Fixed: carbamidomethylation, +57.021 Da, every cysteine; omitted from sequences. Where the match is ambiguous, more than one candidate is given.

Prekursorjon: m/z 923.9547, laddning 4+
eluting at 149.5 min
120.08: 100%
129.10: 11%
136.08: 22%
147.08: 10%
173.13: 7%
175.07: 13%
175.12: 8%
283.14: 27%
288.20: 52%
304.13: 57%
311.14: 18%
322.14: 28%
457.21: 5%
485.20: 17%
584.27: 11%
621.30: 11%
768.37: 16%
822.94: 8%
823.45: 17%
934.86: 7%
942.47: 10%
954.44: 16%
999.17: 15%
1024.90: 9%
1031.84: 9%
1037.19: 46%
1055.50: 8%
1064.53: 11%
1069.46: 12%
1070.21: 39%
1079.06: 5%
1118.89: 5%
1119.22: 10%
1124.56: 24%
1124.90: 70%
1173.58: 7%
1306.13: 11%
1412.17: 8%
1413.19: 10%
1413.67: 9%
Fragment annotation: y1 = 175.12, y2 = 288.20, y5 = 621.30, y6 = 768.37, y8 = 954.44, y9 = 1069.46, y23^2+ = 1306.13, y25^2+ = 1413.19, y25^3+ = 942.47, y27^3+ = 999.17, y28^3+ = 1037.19, y29^3+ = 1070.21, y30^3+ = 1124.56, b2 = 175.07, b3 = 322.14, b4 = 485.20, b5 = 584.27, b32^3+ = 1173.58, b3-H2O = 304.13, b10-H2O = 1064.53, a2 = 147.08, a4 = 457.21, int. FY-CO = 283.14, int. FY = 311.14, immonium F = 120.08, immonium Y = 136.08, y30^3+ iso1 = 1124.90
Best hit: SSFYVNGLTLGGQKCSVIRDSLLQDGEFSMDLR
Probability correct: 90%
PTMs: only the fixed ones
Molecular formula: C159H254N44O53S2
Calculated monoisotopic mass: 3691.7974 Da
Precursor mass error: -2.1 ppm
Explained intensity: 85%
Backbone bonds with an ion: 13 of 32
Observed mass: 3691.790 Da
Residues whose order the peaks leave open: G7-L8, T9-L10, G11-Q24, G26-E27, S29-D31

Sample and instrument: The sample is from Homo sapiens. Sample details: strain: K562; material: cytoplasmic fraction; extract: total protein; method: nanoLC-MS/MS Q Exactive Plus, data-dependent; fraction: unfractionated. Protease: trypsin. Dissociation method: HCD.